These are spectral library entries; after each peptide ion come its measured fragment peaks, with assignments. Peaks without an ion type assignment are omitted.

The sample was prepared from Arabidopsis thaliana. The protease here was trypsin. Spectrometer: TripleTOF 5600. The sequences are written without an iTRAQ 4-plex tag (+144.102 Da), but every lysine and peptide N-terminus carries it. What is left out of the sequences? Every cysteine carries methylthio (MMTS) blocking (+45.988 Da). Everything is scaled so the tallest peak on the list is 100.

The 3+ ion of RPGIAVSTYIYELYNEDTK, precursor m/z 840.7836
291.21 → 80 y1
545.31 → 36 b9++
601.86 → 35 b10++
622.38 → 43 b5-NH3
639.40 → 28 b5
683.38 → 29 b11++
750.39 → 72 y5
908.55 → 69 b8-H2O
913.43 → 96 y6
926.56 → 47 b8
1026.51 → 66 y7
1071.61 → 47 b9-H2O
1089.61 → 34 b9
1155.58 → 36 y8
1318.65 → 47 y9
1494.82 → 100 b12
1607.90 → 63 b13
Confidence in the match: 0.99

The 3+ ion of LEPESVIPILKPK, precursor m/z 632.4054
145.11 → 21 cleaved tag
258.19 → 25 b1
370.26 → 25 y2-H2O
387.24 → 40 b2
388.26 → 100 y2
596.42 → 37 int(PILK)
613.34 → 18 b4
682.35 → 49 b5-H2O
700.38 → 47 b5
781.44 → 37 b6-H2O
799.44 → 26 b6
912.51 → 38 b7
983.68 → 53 y6
1507.94 → 19 b11
Confidence in the match: 0.99

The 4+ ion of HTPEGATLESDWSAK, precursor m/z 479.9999
291.22 → 26 y1
383.21 → 27 b2
449.29 → 100 y3
609.31 → 24 b4
635.37 → 33 y4
719.36 → 18 y12++
820.40 → 45 b7-H2O
838.41 → 24 b7
1282.60 → 71 b11
Confidence in the match: 0.99

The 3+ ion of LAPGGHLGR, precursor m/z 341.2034
158.09 → 33 y1-NH3
215.11 → 33 y2-NH3
230.19 → 31 a1
232.14 → 69 y2
252.10 → 26 int(GGH)
258.19 → 47 b1
270.15 → 9 y5++
301.23 → 10 a2
328.19 → 18 y3-NH3
329.23 → 58 b2
339.19 → 24 b6++
345.22 → 100 y3
482.28 → 26 y4
483.30 → 42 b4
512.33 → 10 a5
539.31 → 26 y5
540.32 → 65 b5
596.33 → 57 y6
693.38 → 27 y7
764.41 → 11 y8
Confidence in the match: 0.99